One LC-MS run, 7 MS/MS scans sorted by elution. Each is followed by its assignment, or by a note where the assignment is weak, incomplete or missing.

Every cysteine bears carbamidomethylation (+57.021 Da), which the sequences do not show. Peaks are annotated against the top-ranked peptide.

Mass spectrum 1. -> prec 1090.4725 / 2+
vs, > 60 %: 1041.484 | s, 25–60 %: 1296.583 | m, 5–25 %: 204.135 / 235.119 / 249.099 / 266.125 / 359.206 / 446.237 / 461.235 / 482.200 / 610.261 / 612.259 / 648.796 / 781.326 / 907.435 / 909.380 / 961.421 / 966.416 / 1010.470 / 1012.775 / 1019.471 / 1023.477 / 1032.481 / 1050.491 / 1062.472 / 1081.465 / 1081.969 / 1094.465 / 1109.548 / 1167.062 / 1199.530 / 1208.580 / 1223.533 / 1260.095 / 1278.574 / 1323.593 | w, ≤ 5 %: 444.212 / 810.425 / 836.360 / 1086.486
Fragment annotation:
359.206 y3+ +PSR
610.261 y10++
961.421 b10+
907.435 y8-H3PO4+
1208.580 y11-H3PO4+
1323.593 y12-H3PO4+
909.380 y16-H2O++
1041.484 precursor-H3PO4++
1081.465 precursor-H2O++
1081.969 precursor-NH3++
Peptide candidates: {"AGESANTKDSVDDNHLS(+79.97)PSR": "50%", "AGESANTKDS(+79.97)VDDNHLSPSR": "40%"}
The fragments leave the site open.
Protein: Potassium voltage-gated channel subfamily B member 2 (Kcnb2, A6H8H5)
Protein positions: 472-491

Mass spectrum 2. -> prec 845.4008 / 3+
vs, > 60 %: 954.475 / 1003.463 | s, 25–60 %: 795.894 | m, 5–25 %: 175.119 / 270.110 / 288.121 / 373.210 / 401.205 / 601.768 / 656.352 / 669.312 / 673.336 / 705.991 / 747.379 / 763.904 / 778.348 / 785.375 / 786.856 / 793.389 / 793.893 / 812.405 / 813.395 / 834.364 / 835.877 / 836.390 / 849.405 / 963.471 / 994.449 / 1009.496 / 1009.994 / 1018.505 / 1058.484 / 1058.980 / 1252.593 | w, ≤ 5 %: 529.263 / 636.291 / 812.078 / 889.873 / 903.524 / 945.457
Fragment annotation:
175.119 y1+ +R
656.352 y7+
834.364 y16++
1003.463 y19++ +PLQ
288.121 b3+ +ASE
401.205 b4+ +I
529.263 b5+ +Q
785.375 y16-H3PO4++
849.405 y17-H3PO4++
889.873 y17-NH3++
954.475 y19-H3PO4++
994.449 y19-H2O++
1018.505 y20-H3PO4++
1058.484 y20-H2O++
1058.980 y20-NH3++
270.110 b3-H2O+
747.379 b14-H2O++
373.210 a4+
Peptide candidates: {"ASEIQPLQGTSENREAS(+79.97)PAGGAQR": "80%", "ASEIQPLQGTS(+79.97)ENREASPAGGAQR": "5%"}
The fragments leave the site open.

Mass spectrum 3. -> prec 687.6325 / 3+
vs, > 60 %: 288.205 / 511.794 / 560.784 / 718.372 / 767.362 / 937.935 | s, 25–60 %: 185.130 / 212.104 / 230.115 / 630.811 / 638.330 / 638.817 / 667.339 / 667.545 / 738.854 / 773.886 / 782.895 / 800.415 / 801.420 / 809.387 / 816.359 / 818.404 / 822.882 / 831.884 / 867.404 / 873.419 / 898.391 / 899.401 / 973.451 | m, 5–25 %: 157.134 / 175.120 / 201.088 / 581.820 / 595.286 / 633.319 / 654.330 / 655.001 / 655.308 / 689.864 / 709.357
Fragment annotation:
175.120 y1+ +R
288.205 y2+ +L
560.784 y9++
816.359 y14++
230.115 b3+ +ASA
511.794 y9-H3PO4++
630.811 y11-H3PO4++
738.854 y13-H3PO4++
767.362 y14-H3PO4++
831.884 y15-H3PO4++
867.404 y16-H3PO4++
212.104 b3-H2O+
Peptide candidates: {"ASAAEGSEAS(+79.97)PPS(+79.97)LRSDLR": "50%", "ASAAEGSEAS(+79.97)PPSLRS(+79.97)DLR": "50%"}
The fragments leave the site open.
Protein: Kelch repeat and BTB domain-containing protein 11 (Kbtbd11, Q8BNW9)
Protein positions: 61-79

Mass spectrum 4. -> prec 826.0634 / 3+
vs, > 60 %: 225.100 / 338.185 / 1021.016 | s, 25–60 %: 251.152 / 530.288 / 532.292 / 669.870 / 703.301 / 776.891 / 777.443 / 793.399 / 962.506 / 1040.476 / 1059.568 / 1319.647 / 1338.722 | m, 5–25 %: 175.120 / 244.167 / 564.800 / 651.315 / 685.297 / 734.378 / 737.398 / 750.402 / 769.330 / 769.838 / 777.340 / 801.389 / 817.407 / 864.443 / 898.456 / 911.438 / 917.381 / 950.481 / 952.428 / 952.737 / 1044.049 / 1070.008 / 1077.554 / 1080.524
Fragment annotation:
737.398 y7+
962.506 y9+ +PQ
1059.568 y10+ +P
530.288 y10++
1070.008 y19++
225.100 b2+ +SH
338.185 b3+ +I
651.315 b6+ +PSE
911.438 b8+ +PY
1040.476 b9+ +E
564.800 y11-H3PO4++
1338.722 y13-H3PO4+
669.870 y13-H3PO4++
864.443 y16-H3PO4++
1021.016 y19-H3PO4++
1077.554 y20-H3PO4++
1319.647 b12-H3PO4+
898.456 b17-H3PO4++
793.399 precursor-H3PO4+++
251.152 int. HI
703.301 int. PSEPYE
Peptide candidates: {"SHIPSEPYEPIS(+79.97)PPQGPAVHEK": "90%"}
Precursor mass error: +8.6 ppm
Protein: Nuclear receptor corepressor 1 (Ncor1, Q60974)
Protein positions: 2154-2175

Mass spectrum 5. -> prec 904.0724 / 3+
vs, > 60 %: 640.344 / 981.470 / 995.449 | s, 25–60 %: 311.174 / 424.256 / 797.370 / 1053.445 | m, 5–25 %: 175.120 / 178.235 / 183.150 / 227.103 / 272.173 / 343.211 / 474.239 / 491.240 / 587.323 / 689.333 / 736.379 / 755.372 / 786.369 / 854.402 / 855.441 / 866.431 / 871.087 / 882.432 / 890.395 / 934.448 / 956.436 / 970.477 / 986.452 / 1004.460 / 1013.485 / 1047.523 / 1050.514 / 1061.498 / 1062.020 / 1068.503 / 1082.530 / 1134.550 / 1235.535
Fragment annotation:
175.120 y1+ +R
272.173 y2+ +P
343.211 y3+ +A
640.344 y6+ +PAE
755.372 y7+ +D
981.470 y9+ +PE
491.240 y9++
1053.445 y21++
1004.460 y21-H3PO4++
474.239 b5-H2O+
587.323 b6-H2O+
Peptide candidates: {"GAIYSIPISEDGGGGS(+79.97)STPEDPAEAPR": "25%", "GAIYSIPISEDGGGGSS(+79.97)TPEDPAEAPR": "25%", "GAIYSIPIS(+79.97)EDGGGGSSTPEDPAEAPR": "25%", "GAIYS(+79.97)IPISEDGGGGSSTPEDPAEAPR": "5%"}
The fragments leave the site open.
Protein: Brevican core protein (Bcan, Q61361)
Protein positions: 398-424

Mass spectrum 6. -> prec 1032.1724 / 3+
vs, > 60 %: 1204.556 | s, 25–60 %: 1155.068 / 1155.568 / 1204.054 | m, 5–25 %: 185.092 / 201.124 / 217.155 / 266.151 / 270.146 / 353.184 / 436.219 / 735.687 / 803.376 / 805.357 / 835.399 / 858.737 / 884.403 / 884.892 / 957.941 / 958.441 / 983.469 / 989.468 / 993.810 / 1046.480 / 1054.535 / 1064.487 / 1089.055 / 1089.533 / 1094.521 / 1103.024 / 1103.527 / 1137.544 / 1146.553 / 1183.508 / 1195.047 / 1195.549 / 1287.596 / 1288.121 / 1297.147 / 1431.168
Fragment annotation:
217.155 y2+ +VV
1103.527 b9+
805.357 b13++
989.468 b17++
1046.480 b18++ +N
1103.024 b19++ +L
1146.553 b20++ +S
1204.054 b21++ +D
835.399 b15-H3PO4++
1094.521 b19-NH3++
1137.544 b20-H2O++
1155.068 b21-H3PO4++
1195.047 b21-H2O++
1195.549 b21-NH3++
1287.596 b23-NH3++
1431.168 b26-NH3++
185.092 int. PS
201.124 int. LS
1155.568 b21-H3PO4++ 13C
1204.556 b21++ 13C
Peptide candidates: {"RSSKDTQYHPT(+79.97)DITGPLNLSDPSVSTVV": "60%", "RSS(+79.97)KDTQYHPTDITGPLNLSDPSVSTVV": "5%", "RS(+79.97)SKDTQYHPTDITGPLNLSDPSVSTVV": "5%", "RSSKDTQYHPTDIT(+79.97)GPLNLSDPSVSTVV": "5%"}
The fragments leave the site open.

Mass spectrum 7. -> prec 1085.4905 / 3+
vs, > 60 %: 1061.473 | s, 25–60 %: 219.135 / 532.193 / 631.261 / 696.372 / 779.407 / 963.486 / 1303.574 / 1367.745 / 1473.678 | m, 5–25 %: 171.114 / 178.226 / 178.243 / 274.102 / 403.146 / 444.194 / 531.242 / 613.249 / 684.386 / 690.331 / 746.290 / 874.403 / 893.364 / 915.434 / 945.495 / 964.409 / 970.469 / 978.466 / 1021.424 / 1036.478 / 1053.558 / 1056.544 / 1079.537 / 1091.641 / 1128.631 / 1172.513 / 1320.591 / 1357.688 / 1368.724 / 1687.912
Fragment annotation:
219.135 y2+ +SI
696.372 y7+
1061.473 y10+ +PST(+79.97)
531.242 y10++
1303.574 y12+ +NQ
1473.678 y14+ +GL
274.102 b3+ +SDA
403.146 b4+ +E
532.193 b5+ +E
631.261 b6+ +V
746.290 b7+ +D
893.364 b8+ +F
964.409 b9+ +A
1021.424 b10+ +G
1320.591 b12+ +WL
779.407 y8-H3PO4+
963.486 y10-H3PO4+
1172.513 y11-NH3+
613.249 b6-H2O+
171.114 int. IG
Peptide candidates: {"SDAEEVDFAGWLCSTIGLNQPST(+79.97)PTHAASI": "90%", "SDAEEVDFAGWLCSTIGLNQPS(+79.97)TPTHAASI": "5%"}
The fragments leave the site open.
Precursor mass error: +6.8 ppm
Protein: Dual specificity mitogen-activated protein kinase kinase 1 (Map2k1, P31938)
Protein positions: 364-393

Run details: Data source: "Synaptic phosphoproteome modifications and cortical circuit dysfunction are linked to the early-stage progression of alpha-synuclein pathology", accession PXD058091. The sample analysed here came from Mus musculus. Sample conditions: strain: C57; material: sensorimotor cortex homogenate; treatment: alpha-synuclein preformed fibrils; time: 3 months post-injection; extract: phosphopeptide enrichment (PolyMAC). The protein sample was treated with trypsin for digestion. The measurements used Orbitrap Fusion Lumos as the mass spectrometer and HCD for fragmentation.